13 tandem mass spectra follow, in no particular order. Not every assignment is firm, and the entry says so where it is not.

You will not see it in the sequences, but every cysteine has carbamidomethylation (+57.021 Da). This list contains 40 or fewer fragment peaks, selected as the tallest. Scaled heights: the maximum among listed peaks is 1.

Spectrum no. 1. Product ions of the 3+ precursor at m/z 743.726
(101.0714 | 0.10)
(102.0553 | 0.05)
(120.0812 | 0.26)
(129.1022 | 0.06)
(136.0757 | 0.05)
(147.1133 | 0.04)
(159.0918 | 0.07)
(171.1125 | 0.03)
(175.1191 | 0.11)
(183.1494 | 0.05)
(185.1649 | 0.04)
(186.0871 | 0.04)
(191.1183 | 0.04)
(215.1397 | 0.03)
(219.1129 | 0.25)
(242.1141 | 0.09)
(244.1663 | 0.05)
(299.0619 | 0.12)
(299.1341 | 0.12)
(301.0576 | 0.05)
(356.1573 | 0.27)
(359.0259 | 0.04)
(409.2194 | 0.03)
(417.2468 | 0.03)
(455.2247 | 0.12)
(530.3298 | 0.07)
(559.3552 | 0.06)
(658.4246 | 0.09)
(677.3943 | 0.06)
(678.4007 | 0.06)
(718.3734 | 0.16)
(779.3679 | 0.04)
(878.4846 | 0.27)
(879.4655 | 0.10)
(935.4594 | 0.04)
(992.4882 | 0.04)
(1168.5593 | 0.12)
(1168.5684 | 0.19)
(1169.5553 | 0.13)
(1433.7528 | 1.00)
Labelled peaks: imm(Q) at 101.0714; imm(E) at 102.0553; imm(F) at 120.0812; y1 at 175.1191; QG internal at 186.0871; b2 at 242.1141; b3 at 299.1341; b4 at 356.1573; b5 at 455.2247; y7 at 878.4846; y15-NH3++ at 879.4655; y12 at 1433.7528
Match: (ac)-AQGGVVEIPPDFVPLEHVQR, good
Molecular formula: C101H157N27O30
Bond coverage: 7 of 19
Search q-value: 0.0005
Stretches of unproven order: A1-Q2, V6-I8, P9-V13, P14-Q19

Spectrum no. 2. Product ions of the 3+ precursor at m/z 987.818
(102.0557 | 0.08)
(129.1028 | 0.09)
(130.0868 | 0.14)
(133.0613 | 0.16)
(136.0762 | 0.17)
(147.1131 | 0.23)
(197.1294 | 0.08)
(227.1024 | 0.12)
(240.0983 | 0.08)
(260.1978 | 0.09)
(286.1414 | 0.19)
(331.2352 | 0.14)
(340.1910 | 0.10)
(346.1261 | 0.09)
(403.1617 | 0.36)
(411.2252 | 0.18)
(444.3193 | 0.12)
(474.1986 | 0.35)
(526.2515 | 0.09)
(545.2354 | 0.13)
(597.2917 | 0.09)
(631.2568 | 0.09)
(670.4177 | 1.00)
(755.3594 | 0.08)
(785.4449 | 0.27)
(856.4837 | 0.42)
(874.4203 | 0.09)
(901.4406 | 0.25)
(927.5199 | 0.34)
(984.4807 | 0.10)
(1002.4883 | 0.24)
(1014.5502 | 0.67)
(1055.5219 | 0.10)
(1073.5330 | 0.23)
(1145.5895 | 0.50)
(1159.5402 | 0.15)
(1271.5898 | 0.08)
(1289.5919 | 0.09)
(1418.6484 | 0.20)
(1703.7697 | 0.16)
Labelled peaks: imm(E) at 102.0557; y1-H2O at 129.1028; y1-NH3 at 130.0868; imm(Y) at 136.0762; y1 at 147.1131; PE internal at 227.1024; b2 at 240.0983; y2 at 260.1978; LGD internal at 286.1414; y3 at 331.2352; SEE internal at 346.1261; b3 at 403.1617; PELA internal at 411.2252; y4 at 444.3193; b4 at 474.1986; b5 at 545.2354; y6 at 670.4177; y7 at 785.4449; y8 at 856.4837; b8 at 901.4406; y9 at 927.5199; b9-H2O at 984.4807; b9 at 1002.4883; y10 at 1014.5502; b10-H2O at 1055.5219; b10 at 1073.5330; y11 at 1145.5895; b12-H2O at 1271.5898; b12 at 1289.5919; b13 at 1418.6484; b16 at 1703.7697
Match: (pyro)-QQYAADKLTASEELGDLMSAADPELAIK, firm
Molecular formula: C128H205N31O47S
Bond coverage: 20 of 27
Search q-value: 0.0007
Stretches of unproven order: Q1-Q2, D6-L8, S11-E12, L14-D16, P23-E24

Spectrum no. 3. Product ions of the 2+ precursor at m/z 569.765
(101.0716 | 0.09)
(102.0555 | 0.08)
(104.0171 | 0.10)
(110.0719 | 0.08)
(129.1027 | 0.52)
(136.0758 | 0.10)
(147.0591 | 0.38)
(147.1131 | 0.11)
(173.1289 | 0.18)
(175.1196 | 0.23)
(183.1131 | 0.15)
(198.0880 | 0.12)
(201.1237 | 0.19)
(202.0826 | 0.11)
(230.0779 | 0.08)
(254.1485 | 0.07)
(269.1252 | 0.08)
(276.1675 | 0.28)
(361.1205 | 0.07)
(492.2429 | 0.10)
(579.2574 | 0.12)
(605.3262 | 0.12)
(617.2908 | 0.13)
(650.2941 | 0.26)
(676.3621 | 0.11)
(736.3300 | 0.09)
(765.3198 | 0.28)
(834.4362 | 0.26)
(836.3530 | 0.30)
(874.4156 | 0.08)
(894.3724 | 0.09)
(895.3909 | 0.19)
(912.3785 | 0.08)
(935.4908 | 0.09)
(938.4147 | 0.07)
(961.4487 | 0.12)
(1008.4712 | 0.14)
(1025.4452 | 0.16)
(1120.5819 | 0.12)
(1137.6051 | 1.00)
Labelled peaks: imm(Q) at 101.0716; imm(E) at 102.0555; y1-H2O at 129.1027; y1 at 147.1131; a2 at 173.1289; b2-H2O at 183.1131; b2 at 201.1237; b3-H2O at 254.1485; y6 at 736.3300; y8-CH4SO at 874.4156; y8 at 938.4147; y9-CH4SO at 961.4487; y9 at 1025.4452
Match: ISAMNEQM(ox)AK, good
Molecular formula: C45H79N13O17S2
Bond coverage: 4 of 9
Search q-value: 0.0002
Stretches of unproven order: A3-M4, N5-A9

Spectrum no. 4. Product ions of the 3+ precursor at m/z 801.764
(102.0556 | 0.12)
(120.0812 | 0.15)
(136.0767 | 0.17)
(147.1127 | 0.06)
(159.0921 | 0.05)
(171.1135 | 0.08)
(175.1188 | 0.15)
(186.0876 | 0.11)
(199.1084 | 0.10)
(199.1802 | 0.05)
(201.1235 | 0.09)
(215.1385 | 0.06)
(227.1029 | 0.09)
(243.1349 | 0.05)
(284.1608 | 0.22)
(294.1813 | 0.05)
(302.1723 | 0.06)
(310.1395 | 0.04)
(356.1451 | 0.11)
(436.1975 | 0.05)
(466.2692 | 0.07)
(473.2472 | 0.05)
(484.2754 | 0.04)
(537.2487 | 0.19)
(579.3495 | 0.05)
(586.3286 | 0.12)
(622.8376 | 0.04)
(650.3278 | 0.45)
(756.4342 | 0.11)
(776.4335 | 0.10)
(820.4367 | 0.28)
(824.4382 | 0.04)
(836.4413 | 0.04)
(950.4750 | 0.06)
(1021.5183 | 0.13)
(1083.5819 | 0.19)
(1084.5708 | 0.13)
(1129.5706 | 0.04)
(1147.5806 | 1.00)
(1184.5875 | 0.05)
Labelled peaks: imm(E) at 102.0556; GI internal at 171.1135; y1 at 175.1188; GQ internal at 186.0876; PT internal at 199.1084; LS internal at 201.1235; TL internal at 215.1385; EP internal at 227.1029; LE internal at 243.1349; b3-H2O at 284.1608; b3 at 302.1723; y3 at 436.1975; y4-CH4SO at 473.2472; b5-H2O at 484.2754; y4 at 537.2487; y5-CH4SO at 586.3286; y5 at 650.3278; y7-CH4SO at 756.4342; y7 at 820.4367; y10-CH4SO at 1083.5819; y10-H2O at 1129.5706; y10 at 1147.5806
Match: STLLSLLTGQLEPTEGIITM(ox)NR, good
Molecular formula: C103H179N27O36S
Bond coverage: 7 of 21
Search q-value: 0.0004
Stretches of unproven order: S1-L3, L4-E12, P13-E15, G16-I17, M20-N21

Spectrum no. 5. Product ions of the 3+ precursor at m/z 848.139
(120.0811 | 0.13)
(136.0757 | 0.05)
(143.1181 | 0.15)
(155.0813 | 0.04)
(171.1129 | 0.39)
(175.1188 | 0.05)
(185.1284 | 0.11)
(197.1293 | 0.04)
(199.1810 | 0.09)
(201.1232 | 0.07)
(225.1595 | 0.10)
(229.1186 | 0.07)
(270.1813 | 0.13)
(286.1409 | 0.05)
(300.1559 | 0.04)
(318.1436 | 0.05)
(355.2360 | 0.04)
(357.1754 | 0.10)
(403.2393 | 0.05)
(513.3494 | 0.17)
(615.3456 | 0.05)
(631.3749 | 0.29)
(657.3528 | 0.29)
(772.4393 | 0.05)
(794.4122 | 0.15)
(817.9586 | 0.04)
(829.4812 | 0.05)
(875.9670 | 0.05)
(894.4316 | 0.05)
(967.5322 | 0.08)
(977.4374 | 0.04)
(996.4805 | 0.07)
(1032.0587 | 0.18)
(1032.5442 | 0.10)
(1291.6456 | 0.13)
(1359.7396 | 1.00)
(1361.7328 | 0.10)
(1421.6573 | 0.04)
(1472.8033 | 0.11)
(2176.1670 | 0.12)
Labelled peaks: imm(Y) at 136.0757; a2 at 143.1181; GP internal at 155.0813; b2 at 171.1129; LA internal at 185.1284; PV internal at 197.1293; VE-CO internal at 201.1232; VE internal at 229.1186; b3 at 270.1813; VEG internal at 286.1409; AVE internal at 300.1559; GPY internal at 318.1436; LIQ internal at 355.2360; AVEG internal at 357.1754; PYGLLA internal at 615.3456; y6 at 657.3528; y14++ at 772.4393; y7 at 794.4122; y12 at 1359.7396; y13 at 1472.8033
Match: VAVEGPYGLLALPNLIQHPVNAEK, good
Molecular formula: C117H188N30O33
Bond coverage: 7 of 23
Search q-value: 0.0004
Stretches of unproven order: V1-A2, E4-L10, P13-Q17, P19-K24

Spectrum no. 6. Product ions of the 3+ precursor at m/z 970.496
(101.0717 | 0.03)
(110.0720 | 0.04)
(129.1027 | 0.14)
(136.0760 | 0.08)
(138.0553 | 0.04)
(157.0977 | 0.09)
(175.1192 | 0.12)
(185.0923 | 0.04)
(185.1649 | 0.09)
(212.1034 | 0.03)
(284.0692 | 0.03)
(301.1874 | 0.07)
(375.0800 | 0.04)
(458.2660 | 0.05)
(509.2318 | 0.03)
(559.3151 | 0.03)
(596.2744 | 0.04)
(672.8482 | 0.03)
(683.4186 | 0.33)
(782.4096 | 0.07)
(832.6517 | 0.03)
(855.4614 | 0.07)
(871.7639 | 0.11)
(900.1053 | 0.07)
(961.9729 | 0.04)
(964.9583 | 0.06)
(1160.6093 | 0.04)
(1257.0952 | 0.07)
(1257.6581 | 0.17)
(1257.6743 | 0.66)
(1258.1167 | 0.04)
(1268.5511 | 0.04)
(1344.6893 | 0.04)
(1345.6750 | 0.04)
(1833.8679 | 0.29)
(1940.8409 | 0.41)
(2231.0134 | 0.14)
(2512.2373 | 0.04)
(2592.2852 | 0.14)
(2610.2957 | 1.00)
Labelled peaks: imm(Q) at 101.0717; imm(H) at 110.0720; SP-CO internal at 157.0977; y1 at 175.1192; SP internal at 185.0923; a2 at 185.1649; PPDAQ internal at 509.2318; y14++ at 672.8482; y7 at 683.4186; y9 at 855.4614; y12 at 1160.6093; y13 at 1257.6743; y14 at 1344.6893; y28-H2O at 2592.2852; y28 at 2610.2957
Match: LVSPPDAQSSGSPTGIASPPAHGDPLLGGAR, tentative

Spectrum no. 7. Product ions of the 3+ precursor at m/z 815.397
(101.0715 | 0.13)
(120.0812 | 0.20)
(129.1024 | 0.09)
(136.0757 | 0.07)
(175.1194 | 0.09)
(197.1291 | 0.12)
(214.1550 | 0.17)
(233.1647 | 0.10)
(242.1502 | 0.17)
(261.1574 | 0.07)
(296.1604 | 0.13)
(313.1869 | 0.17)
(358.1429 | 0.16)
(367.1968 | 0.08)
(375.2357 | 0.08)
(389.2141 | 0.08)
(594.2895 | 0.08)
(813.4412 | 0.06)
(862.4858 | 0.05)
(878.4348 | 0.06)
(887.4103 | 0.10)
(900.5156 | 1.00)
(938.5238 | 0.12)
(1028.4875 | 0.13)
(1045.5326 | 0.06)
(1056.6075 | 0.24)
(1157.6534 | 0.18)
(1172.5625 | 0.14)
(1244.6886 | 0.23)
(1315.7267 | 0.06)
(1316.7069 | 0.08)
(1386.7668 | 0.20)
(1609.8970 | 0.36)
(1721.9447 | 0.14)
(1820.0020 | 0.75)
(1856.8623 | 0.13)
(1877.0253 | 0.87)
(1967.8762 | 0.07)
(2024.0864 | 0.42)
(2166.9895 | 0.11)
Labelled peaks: imm(Q) at 101.0715; imm(F) at 120.0812; y1 at 175.1194; a2 at 233.1647; b2 at 261.1574; b3 at 389.2141; y19++ at 1028.4875; b10 at 1045.5326; y17 at 1856.8623; y18-NH3 at 1967.8762; y20-NH3 at 2166.9895
Match: FLQAQGLDTADISHDALEESQR, tentative

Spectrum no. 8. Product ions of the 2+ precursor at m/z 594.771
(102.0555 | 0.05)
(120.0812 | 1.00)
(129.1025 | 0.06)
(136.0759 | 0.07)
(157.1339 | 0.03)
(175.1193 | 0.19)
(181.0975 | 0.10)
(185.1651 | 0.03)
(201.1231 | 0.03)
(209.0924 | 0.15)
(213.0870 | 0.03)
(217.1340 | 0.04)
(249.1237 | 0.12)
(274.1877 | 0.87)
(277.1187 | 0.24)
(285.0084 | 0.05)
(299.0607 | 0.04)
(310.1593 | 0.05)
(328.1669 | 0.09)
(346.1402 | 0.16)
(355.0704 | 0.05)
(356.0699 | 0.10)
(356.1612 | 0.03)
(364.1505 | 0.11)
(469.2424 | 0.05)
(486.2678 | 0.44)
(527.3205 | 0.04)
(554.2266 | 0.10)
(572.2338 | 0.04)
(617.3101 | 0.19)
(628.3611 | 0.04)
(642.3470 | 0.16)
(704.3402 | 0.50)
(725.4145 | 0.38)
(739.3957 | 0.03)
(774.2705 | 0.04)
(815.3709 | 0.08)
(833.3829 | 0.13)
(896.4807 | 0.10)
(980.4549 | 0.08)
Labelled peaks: imm(E) at 102.0555; imm(F) at 120.0812; y1 at 175.1193; a2 at 181.0975; b2 at 209.0924; PD internal at 213.0870; FE-CO internal at 249.1237; y2 at 274.1877; FE internal at 277.1187; a3 at 328.1669; FES-H2O internal at 346.1402; b3 at 356.1612; FES internal at 364.1505; y4-NH3 at 469.2424; y4 at 486.2678; b5-H2O at 554.2266; b5 at 572.2338; y5 at 617.3101; y6 at 704.3402; y7-H2O at 815.3709; y7 at 833.3829; y8 at 980.4549
Match: (pyro)-QPFESMPDVR, firm
Molecular formula: C52H77N13O17S
Bond coverage: 7 of 9
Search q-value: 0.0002
Stretches of unproven order: Q1-P2, P7-D8

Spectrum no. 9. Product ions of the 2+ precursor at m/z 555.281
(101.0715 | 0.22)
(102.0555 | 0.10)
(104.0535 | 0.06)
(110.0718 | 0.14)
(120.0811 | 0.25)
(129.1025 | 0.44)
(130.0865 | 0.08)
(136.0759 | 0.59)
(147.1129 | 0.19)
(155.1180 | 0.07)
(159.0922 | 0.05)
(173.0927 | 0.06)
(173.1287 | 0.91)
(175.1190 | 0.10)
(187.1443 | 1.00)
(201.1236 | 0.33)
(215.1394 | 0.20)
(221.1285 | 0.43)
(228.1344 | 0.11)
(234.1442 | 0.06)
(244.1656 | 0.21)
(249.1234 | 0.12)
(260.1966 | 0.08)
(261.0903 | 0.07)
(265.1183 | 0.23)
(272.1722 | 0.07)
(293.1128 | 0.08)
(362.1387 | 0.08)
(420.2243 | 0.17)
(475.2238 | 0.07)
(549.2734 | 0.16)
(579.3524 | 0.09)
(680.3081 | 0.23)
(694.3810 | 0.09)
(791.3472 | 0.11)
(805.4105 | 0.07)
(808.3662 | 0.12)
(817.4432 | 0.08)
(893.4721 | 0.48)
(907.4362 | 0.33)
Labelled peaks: imm(E) at 102.0555; imm(M) at 104.0535; y1-H2O at 129.1025; y1-NH3 at 130.0865; imm(Y) at 136.0759; y1 at 147.1129; y2 at 244.1656; a2 at 265.1183; b2 at 293.1128; y7 at 817.4432
Match: YETMEIVPK, good
Molecular formula: C50H80N10O16S
Bond coverage: 3 of 8
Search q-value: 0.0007
Stretches of unproven order: Y1-E2, T3-V7

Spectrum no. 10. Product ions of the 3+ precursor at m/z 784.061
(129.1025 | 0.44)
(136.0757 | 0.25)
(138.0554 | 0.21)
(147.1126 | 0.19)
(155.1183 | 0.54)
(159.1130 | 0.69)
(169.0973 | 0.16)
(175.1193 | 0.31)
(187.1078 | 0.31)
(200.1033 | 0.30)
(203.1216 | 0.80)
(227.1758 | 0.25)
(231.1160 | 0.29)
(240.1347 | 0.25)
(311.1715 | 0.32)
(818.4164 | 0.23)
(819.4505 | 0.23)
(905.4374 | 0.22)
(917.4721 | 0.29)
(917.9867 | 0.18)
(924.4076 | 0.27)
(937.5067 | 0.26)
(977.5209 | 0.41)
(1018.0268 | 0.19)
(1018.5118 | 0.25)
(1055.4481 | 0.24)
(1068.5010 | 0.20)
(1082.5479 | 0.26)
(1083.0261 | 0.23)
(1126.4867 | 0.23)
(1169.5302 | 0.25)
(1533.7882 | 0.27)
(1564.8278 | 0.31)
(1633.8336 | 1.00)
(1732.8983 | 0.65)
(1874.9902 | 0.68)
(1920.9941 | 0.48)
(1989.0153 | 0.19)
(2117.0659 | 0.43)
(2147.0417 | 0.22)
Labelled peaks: a2 at 159.1130; b2-H2O at 169.0973; y1 at 175.1193; b2 at 187.1078; y17++ at 917.4721; y19++ at 1018.0268; y20++ at 1082.5479; y15 at 1633.8336; y16 at 1732.8983; y18 at 1920.9941; y20-NH3 at 2147.0417
Match: SVENSTVTFVTGAPGKEEADRR, good
Molecular formula: C98H160N30O37
Bond coverage: 7 of 21
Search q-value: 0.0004
Stretches of unproven order: S1-V2, T8-R21

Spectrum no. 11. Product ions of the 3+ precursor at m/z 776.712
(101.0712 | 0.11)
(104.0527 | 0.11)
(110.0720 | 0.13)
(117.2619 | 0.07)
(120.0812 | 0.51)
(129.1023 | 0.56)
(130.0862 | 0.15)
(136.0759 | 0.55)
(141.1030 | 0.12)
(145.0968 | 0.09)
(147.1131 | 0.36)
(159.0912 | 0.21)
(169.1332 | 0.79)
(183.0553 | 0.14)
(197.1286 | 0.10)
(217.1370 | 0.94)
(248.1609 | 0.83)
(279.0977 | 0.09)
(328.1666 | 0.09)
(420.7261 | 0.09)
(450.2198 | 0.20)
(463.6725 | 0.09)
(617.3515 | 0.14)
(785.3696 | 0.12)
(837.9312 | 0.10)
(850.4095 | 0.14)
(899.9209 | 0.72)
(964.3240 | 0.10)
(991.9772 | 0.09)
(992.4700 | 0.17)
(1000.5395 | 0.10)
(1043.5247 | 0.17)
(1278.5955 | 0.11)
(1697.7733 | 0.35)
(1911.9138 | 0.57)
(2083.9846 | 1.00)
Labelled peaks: imm(Q) at 101.0712; imm(M) at 104.0527; y1-H2O at 129.1023; y1-NH3 at 130.0862; imm(Y) at 136.0759; y1 at 147.1131; PV-CO internal at 169.1332; PV internal at 197.1286; a2 at 217.1370; y2 at 248.1609; b3-H2O at 328.1666; y4 at 450.2198; y13++ at 785.3696; y15++ at 899.9209; y17++ at 991.9772; b9-NH3 at 992.4700; y14 at 1697.7733; y16 at 1911.9138; y18 at 2083.9846
Match: IMTAITQSYLRDECPVSDTK, good
Molecular formula: C98H162N26O35S2
Bond coverage: 9 of 19
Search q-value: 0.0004
Stretches of unproven order: I1-M2, S8-V16, S17-D18

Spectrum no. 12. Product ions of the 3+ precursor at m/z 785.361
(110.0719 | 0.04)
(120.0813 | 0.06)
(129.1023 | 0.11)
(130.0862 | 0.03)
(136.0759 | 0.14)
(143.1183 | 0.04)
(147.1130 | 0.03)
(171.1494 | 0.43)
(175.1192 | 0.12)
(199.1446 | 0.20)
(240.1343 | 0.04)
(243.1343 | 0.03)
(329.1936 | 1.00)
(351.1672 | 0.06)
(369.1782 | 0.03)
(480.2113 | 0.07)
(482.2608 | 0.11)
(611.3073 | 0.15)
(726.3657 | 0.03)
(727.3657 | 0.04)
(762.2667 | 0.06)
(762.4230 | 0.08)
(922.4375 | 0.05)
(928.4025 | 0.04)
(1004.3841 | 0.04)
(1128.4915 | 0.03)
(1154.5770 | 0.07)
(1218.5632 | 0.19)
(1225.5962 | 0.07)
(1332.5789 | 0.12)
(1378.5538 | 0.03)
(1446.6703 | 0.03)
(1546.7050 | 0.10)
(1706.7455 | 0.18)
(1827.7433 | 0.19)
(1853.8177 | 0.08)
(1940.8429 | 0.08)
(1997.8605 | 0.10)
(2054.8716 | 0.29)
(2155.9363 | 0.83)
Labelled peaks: imm(F) at 120.0813; a2 at 171.1494; y1 at 175.1192; b2 at 199.1446; y3 at 329.1936; y12 at 1332.5789; y14 at 1546.7050; y15 at 1706.7455; y16 at 1853.8177; y17 at 1940.8429; y18 at 1997.8605; y19 at 2054.8716; y20 at 2155.9363
Match: VVTGGSFCTIGETSENRDDPGR, good
Molecular formula: C95H152N30O38S
Bond coverage: 10 of 21
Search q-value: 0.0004
Stretches of unproven order: T9-I10, G11-D19, P20-G21

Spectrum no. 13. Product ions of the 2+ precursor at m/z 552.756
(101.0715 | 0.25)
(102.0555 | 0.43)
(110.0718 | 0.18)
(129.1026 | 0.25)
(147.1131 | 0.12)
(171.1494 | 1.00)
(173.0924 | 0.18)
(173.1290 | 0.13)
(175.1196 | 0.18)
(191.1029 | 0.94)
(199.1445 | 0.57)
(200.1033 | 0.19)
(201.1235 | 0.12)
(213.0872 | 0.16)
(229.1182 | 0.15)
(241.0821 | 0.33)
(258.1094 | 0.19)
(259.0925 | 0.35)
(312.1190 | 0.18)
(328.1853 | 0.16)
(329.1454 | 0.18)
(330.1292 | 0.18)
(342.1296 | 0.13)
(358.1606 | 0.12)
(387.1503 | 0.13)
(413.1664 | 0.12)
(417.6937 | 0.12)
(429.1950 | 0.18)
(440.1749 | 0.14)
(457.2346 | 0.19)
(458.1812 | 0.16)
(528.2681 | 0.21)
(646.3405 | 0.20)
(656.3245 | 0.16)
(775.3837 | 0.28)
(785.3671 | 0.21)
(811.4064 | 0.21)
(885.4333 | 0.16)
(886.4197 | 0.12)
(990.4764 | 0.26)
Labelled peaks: imm(Q) at 101.0715; imm(E) at 102.0555; a2 at 171.1494; y2-H2O at 173.0924; y2 at 191.1029; b2 at 199.1445; EEA-H2O internal at 312.1190; b3 at 328.1853; EAQ internal at 329.1454; EEA internal at 330.1292; VEE internal at 358.1606; QEE internal at 387.1503; b4 at 457.2346; b5 at 528.2681; b6 at 656.3245; b7 at 785.3671
Match: VVEEAQEETA, firm
Molecular formula: C45H73N11O21
Bond coverage: 7 of 9
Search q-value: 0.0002
Stretches of unproven order: T9-A10

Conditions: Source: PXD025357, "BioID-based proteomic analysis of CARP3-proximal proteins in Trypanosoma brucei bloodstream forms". The biological material was derived from Trypanosoma brucei. Proteolytic enzyme: trypsin. Acquisition instrument: Q Exactive. Fragments with a clear isotope pattern were recalculated as singly charged ions.